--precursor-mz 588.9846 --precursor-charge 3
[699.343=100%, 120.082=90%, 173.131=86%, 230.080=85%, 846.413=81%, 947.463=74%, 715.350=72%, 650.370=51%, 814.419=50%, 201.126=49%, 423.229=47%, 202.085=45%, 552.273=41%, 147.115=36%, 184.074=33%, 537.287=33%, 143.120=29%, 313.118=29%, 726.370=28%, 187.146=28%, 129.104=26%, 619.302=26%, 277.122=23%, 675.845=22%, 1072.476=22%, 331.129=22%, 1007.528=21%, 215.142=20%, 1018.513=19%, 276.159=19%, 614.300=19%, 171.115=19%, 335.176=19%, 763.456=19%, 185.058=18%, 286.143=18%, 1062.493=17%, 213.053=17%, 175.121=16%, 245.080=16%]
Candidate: SIITLGDAGSFVADRDK (prob. 0.90)
Modified residues: none
Elemental formula: C76H125N21O27
Calculated mass: 1763.9054 Da
Matched intensity: 26%
Cleavages seen: 5 of 16
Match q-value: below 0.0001
Stretches of unproven order: S1-I2, G6-D16
Interpreted peaks:
120.08	Imm-F
173.13	a2
201.13	b2
147.12	y1
726.37	y14^2
129.10	y1-18
619.30	y12^2
675.85	y13^2
286.14	internal LGD
Probable second peptide in the scan: NDTFFEFEK/2 at m/z 588.77, with b2 230.08, y2 276.16, b3 331.13, y3 423.23, y4 552.27, y5 699.34, y6 846.41, y7 947.46, y8 1062.49

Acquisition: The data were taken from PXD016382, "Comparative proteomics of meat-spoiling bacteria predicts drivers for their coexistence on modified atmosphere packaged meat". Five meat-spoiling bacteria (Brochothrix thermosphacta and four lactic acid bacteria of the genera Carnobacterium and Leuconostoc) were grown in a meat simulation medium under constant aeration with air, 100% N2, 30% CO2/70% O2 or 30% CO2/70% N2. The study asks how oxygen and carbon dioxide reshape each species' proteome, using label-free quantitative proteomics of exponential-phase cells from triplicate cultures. Conditions of this sample: material: bacterial cells; medium: meat simulation medium; time: exponential growth phase. The digesting enzyme was trypsin. Which instrument and fragmentation? Q Exactive HF-X and HCD.